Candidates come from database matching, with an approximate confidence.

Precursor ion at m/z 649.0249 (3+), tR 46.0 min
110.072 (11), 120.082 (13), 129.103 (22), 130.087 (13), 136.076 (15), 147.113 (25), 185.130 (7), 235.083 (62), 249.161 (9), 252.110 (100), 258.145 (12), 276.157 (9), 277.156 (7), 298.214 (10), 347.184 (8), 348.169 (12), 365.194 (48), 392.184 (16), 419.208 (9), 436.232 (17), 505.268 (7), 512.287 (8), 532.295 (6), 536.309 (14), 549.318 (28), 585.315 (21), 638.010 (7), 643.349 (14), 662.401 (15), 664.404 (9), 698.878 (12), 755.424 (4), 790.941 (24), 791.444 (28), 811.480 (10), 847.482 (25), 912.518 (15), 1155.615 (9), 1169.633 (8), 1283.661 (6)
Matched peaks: 110.072 [imm(H)]; 120.082 [imm(F)]; 129.103 [y1-H2O]; 130.087 [y1-NH3]; 147.113 [y1]; 185.130 [IA internal]; 235.083 [b2-NH3]; 252.110 [b2]; 258.145 [y2-H2O]; 276.157 [y2]; 298.214 [IAI internal]; 347.184 [b3-H2O]; 348.169 [b3-NH3]; 365.194 [b3]; 419.208 [b4-NH3]; 436.232 [b4]; 512.287 [y8-NH3^2+]; 532.295 [b5-NH3]; 536.309 [y4]; 549.318 [b5]; 643.349 [precursor-NH3^3+]; 662.401 [b6]; 664.404 [y5]; 698.878 [y11^2+]; 755.424 [y12^2+]; 790.941 [y13^2+]; 791.444 [y13^2+ iso1]; 811.480 [y6]; 847.482 [y14^2+]; 912.518 [y7]; 1155.615 [y9]; 1283.661 [y10]
Peptide: NHIAIIQDQTFKFLEK - 0.99
Theoretical neutral mass: 1944.0469 Da | Precursor mass error: +3.1 ppm | Intensity explained: 87% | Source protein: Toll-like receptor 5 (TLR5, O60602) | Residues: 370-385 | Order not fixed by the main ion series: N1-H2, D8-Q9, F13-L14

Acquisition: The sample was prepared from Homo sapiens. Digestion enzyme: trypsin. The peptide ions were fragmented by HCD.